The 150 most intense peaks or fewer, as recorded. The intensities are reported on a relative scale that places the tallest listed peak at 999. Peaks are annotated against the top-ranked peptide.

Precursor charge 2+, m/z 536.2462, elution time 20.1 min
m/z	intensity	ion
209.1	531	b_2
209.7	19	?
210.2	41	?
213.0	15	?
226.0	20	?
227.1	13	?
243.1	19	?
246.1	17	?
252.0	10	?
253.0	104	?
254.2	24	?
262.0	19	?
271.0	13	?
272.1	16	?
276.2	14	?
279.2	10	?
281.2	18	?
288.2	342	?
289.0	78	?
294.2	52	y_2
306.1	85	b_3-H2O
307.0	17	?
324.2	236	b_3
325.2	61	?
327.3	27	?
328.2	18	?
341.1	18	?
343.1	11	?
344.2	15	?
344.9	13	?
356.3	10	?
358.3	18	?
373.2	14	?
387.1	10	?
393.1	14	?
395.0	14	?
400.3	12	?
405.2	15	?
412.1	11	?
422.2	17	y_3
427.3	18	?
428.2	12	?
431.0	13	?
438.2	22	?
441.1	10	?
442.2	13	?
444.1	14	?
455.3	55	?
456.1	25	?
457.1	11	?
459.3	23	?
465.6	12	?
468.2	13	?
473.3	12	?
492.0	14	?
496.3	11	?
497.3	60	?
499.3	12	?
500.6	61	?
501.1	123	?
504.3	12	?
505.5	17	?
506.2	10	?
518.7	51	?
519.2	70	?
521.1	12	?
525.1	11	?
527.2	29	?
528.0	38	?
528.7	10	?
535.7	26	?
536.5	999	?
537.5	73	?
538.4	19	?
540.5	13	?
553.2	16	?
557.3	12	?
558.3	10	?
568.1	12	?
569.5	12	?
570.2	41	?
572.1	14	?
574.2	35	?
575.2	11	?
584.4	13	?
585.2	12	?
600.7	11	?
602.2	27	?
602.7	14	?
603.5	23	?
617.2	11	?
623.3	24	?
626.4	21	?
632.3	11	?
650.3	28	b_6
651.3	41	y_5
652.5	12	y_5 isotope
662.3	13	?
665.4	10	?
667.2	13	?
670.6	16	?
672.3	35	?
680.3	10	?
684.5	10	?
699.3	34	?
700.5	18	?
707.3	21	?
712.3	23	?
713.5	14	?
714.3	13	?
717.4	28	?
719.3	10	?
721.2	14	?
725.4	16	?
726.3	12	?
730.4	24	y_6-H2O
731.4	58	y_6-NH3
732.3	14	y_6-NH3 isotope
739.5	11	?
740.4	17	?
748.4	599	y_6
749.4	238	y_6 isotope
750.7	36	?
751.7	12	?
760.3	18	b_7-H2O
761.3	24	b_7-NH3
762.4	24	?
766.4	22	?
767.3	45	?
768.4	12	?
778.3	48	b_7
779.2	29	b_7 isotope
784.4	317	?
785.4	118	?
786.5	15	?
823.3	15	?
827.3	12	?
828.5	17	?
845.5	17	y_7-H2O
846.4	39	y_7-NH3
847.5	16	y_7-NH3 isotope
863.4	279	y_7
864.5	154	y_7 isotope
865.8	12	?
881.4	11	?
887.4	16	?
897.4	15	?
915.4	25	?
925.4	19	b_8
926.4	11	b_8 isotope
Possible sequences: {"AHDPDNQFK": 0.99}
Modifications: none; Theoretical neutral mass: 1070.4781 Da; Intensity explained: 37%; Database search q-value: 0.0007; Neutral mass: 1070.478 Da; Specificity: one end was not made by the enzyme; Residues the ladder does not order: A1-H2, D5-N6

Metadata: Sample from Arabidopsis thaliana. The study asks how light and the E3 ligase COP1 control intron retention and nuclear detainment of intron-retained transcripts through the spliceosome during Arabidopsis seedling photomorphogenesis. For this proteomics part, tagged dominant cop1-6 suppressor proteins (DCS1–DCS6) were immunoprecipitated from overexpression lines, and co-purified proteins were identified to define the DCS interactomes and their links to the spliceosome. Sample conditions: genotype: DCS6 overexpression (YFP tag); treatment: immunoprecipitation bait DCS6 (YFP tag). The enzyme used for digestion was trypsin. Spectra were acquired by HCD fragmentation; the instrument was Orbitrap Fusion. Fragment m/z values are accurate only to about 0.5.